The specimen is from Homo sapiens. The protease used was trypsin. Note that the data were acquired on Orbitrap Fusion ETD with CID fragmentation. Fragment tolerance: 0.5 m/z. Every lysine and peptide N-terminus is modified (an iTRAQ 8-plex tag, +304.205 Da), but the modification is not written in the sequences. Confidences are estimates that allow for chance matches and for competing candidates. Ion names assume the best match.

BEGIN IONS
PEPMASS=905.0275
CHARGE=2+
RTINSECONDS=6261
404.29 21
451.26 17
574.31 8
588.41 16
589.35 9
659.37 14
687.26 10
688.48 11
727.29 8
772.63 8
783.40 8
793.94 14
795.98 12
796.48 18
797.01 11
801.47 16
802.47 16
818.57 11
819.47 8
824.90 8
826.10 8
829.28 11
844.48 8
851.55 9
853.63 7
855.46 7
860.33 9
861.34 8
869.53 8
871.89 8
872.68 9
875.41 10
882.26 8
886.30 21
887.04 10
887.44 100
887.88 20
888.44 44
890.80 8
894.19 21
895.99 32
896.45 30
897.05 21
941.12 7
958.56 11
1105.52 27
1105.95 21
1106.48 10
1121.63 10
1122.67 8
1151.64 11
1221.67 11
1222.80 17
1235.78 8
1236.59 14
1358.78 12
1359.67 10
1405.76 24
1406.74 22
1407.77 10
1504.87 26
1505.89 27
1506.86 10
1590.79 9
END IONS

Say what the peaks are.
404.29 is b1, 451.26 is y1, 574.31 is b3, 588.41 is y2, 659.37 is y3, 688.48 is b4, 851.55 is b5, 895.99 is precursor-H2O²⁺, 958.56 is y5, 1121.63 is y6, 1122.67 is y6 M+1, 1221.67 is b8, 1235.78 is y7, 1358.78 is b9, 1359.67 is b9 M+1, 1405.76 is y9, 1406.74 is y9 M+1

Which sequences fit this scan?
VGINYWLAHK
Confidence: firm, 99%

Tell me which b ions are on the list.
b1, b3, b4, b5, b8 and b9.